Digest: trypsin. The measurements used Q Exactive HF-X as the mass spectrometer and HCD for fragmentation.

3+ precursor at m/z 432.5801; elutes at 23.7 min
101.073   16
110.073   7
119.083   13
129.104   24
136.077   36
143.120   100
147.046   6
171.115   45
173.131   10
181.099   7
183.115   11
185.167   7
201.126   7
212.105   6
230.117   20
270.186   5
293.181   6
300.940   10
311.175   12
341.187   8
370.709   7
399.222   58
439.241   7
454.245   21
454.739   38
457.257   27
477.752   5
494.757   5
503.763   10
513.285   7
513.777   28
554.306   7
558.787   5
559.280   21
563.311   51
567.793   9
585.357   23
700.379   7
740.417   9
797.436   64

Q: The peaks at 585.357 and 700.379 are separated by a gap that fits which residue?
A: Delta = 115.022; match: aspartate (D) (residue mass 115.027).

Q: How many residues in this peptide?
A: Length: 12 residues.

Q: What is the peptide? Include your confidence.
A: AVVTQPDKPQGR
Posterior probability: 99%

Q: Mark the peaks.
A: 101.073 is imm Q; 143.120 is a2; 171.115 is b2; 173.131 is VT-CO internal; 183.115 is VT-H2O internal; 201.126 is VT internal; 212.105 is TQ-H2O internal; 230.117 is TQ internal; 270.186 is b3; 293.181 is y5++; 341.187 is PDK internal; 399.222 is y7++; 454.245 is y8-H2O++; 454.739 is y8-NH3++; 457.257 is y4; 513.777 is y9++; 554.306 is y10-H2O++; 563.311 is y10++; 585.357 is y5; 700.379 is y6; 797.436 is y7

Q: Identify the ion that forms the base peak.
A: mz=143.120; ion=a2; description=the first 2 residues (AV), charge 1+, minus CO

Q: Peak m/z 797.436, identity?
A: The peak at m/z 797.436 is y7: the last 7 residues (PDKPQGR), charge 1+.